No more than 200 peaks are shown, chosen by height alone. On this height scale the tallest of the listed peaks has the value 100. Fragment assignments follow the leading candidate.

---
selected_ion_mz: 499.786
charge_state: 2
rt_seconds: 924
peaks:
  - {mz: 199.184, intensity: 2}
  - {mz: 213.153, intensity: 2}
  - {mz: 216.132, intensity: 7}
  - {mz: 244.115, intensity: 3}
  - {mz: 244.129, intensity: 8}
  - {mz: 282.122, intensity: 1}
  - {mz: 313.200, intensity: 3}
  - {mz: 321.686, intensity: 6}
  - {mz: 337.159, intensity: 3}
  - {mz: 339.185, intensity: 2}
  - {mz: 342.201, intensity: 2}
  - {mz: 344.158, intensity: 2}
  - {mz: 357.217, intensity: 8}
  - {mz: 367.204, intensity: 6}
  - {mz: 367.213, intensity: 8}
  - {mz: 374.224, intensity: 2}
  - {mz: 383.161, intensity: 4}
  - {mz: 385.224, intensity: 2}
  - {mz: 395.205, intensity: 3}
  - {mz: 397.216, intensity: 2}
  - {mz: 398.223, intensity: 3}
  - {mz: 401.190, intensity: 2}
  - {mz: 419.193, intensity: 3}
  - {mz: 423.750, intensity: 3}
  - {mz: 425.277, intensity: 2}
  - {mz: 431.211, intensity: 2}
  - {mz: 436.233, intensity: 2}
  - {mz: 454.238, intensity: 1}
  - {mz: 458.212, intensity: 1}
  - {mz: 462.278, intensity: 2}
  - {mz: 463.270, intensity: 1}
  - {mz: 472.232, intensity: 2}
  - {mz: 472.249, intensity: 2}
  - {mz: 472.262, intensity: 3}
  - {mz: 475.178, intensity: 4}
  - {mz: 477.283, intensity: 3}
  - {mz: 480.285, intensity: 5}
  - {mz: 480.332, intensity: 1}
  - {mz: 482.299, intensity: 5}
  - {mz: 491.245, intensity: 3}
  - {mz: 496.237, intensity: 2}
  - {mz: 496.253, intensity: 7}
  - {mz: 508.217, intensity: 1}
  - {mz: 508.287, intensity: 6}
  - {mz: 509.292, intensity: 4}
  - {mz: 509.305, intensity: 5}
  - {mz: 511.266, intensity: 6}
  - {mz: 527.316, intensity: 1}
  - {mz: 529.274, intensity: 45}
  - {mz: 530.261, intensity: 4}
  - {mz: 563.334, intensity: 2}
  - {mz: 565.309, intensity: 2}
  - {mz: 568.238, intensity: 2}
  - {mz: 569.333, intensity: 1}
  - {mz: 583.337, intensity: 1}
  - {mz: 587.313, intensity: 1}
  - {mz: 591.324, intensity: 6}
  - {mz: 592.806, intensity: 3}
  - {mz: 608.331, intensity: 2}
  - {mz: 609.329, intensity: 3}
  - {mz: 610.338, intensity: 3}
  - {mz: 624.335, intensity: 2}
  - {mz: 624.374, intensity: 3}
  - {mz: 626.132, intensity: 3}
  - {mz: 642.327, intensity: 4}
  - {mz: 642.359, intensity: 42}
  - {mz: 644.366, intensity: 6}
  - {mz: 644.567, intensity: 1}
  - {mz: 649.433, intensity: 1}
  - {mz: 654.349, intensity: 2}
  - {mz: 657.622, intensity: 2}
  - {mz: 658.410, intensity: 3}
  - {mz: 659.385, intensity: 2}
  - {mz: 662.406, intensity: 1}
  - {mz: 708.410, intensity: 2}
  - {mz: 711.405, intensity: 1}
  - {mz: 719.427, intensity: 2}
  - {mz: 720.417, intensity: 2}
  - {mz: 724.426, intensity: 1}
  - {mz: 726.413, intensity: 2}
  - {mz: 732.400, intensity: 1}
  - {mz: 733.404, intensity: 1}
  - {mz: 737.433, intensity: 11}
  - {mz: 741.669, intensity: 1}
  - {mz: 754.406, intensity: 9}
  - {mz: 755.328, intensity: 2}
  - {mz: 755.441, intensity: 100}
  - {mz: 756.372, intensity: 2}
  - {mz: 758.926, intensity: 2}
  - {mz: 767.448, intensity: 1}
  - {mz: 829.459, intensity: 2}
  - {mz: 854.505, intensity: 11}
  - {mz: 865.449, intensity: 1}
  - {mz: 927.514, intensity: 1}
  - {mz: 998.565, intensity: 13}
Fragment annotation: [(755.441, "y7"), (529.274, "y5"), (642.359, "y6"), (998.565, "p"), (854.505, "y8"), (737.433, "y7-H2O"), (244.129, "b2"), (357.217, "b3"), (367.213, "y3-H2O"), (216.132, "a2"), (511.266, "y5-H2O"), (321.686, "y6++"), (367.204, "b7-H2O++"), (509.305, "b5-H2O"), (395.205, "IGSH internal"), (624.335, "y6-H2O"), (472.249, "y4"), (385.224, "y3"), (282.122, "GSH internal"), (527.316, "b5"), (454.238, "y4-H2O")]
Best candidate: (cam)-SVLIGSHTK [probable]
PTMs: carbamidomethylation on the N-terminus; Formula: C43H75N13O14; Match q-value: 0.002; From protein: Succinate--CoA ligase [ADP-forming] subunit alpha (sucD, A0A0H3C3C4); Protein positions: 2-10; Species: Caulobacter vibrioides; Observed mass: 997.557 Da; Stretches of unproven order: H7-K9

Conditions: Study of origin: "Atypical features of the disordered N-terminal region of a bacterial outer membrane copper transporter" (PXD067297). The sample under study is from Caulobacter vibrioides NA1000. Recorded for this sample: strain: NA1000; medium: PYE. Peptides were produced with trypsin as the protease. Instrument | timsTOF Pro.